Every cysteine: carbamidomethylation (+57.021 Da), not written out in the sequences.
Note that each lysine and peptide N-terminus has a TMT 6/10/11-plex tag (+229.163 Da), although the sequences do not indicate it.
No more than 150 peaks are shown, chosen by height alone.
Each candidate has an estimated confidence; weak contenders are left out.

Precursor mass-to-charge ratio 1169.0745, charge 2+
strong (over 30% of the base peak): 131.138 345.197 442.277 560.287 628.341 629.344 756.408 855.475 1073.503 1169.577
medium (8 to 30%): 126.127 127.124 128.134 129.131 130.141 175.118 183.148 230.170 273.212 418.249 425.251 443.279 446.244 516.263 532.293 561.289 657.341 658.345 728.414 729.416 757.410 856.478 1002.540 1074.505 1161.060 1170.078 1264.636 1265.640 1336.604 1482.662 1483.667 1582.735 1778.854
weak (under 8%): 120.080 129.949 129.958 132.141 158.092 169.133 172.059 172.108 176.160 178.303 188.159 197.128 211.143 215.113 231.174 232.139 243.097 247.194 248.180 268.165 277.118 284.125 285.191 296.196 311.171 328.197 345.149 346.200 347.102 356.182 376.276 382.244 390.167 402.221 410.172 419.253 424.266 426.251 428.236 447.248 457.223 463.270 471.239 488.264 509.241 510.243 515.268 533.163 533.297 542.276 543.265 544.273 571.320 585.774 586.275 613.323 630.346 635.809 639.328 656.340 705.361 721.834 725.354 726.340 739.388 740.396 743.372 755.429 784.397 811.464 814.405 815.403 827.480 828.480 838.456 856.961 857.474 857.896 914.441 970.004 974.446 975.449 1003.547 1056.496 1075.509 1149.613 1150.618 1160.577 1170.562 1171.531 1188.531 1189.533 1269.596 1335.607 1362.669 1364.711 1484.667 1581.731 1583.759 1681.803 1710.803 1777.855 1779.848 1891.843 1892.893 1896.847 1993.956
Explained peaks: y6 at 628.341; b3 at 560.287; y4 at 442.277; b5 at 756.408; b1 at 345.197; reporter at 131.138; a4 at 629.344; y10 at 1073.503; b6 at 855.475; intact tag at 230.170; b4 at 657.341; y10 M+1 at 1074.505; a3 at 532.293; b2 at 446.244; b6 M+1 at 856.478; reporter at 126.127; a5 at 728.414; b3 M+1 at 561.289; b5 M+1 at 757.410; reporter at 130.141; reporter at 127.124; reporter at 128.134; y4-NH3 at 425.251; y4 M+1 at 443.279; reporter at 129.131; a2 at 418.249; y12 M+1 at 1336.604; y1 at 175.118; b9 M+1 at 1265.640; y13 at 1482.662; a5 M+1 at 729.416; int(PL-CO) at 183.148; b9 at 1264.636; b7 at 1002.540; b4 M+1 at 658.345; y12 at 1335.607; y11 M+1 at 1189.533; b7 M+1 at 1003.547; a6 at 827.480; y16 at 1777.855; y14 at 1581.731; b3-NH3 at 543.265; y11 at 1188.531; a3 M+1 at 533.297; b3-H2O at 542.276; int(PV) at 197.128; int(PL) at 211.143; b2 M+1 at 447.248; y2 at 232.139; int(PV-CO) at 169.133; b1 M+1 at 346.200; b5-NH3 at 739.388; y7 at 743.372; int(PVV) at 296.196; int(VFFD) at 509.241; int(FFD) at 410.172; b2-H2O at 428.236; y8 at 814.405; y1-NH3 at 158.092; int(PVVFFD) at 705.361; a6 M+1 at 828.480; a2 M+1 at 419.253; y4-NH3 M+1 at 426.251; int(PLG) at 268.165; immonium F at 120.080; y2-NH3 at 215.113; b6-NH3 at 838.456; y4-H2O at 424.266; y10 M+2 at 1075.509; y3-NH3 at 328.197; int(GEP) at 284.125; y5 at 571.320; reporter M+1 at 132.141; y7-H2O at 725.354; int(NPV) at 311.171; y7-NH3 at 726.340; int(CAD) at 347.102; y8 M+1 at 815.403; b5-NH3 M+1 at 740.396; b4-H2O at 639.328; a4 M+1 at 630.346; b8 M+1 at 1150.618; b8 at 1149.613; int(VFFD) M+1 at 510.243; intact tag M+1 at 231.174; b3-NH3 M+1 at 544.273
Best match: DTNPVVFFDVCADGEPLGR (prob. 99%)
Calculated mass: 2336.1310 Da; Precursor mass error: +1.5 ppm; Share of listed intensity explained: 76%; Bond coverage: 16 of 18; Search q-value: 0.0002; Source protein: E3 SUMO-protein ligase RanBP2 (Ranbp2, Q9ERU9); Location: 2890-2908; Taxon: Mus musculus; Precursor neutral mass: 2336.134 Da

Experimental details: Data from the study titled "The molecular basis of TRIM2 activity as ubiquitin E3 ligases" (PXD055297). The study's record names Homo sapiens and Mus musculus. The sample: method: TMT isobaric labelling, high pH reversed-phase fractionation, nanoLC-MS/MS DDA; fraction: fraction 10. Enzymatic digestion was performed using trypsin. The peptide ions were fragmented by HCD.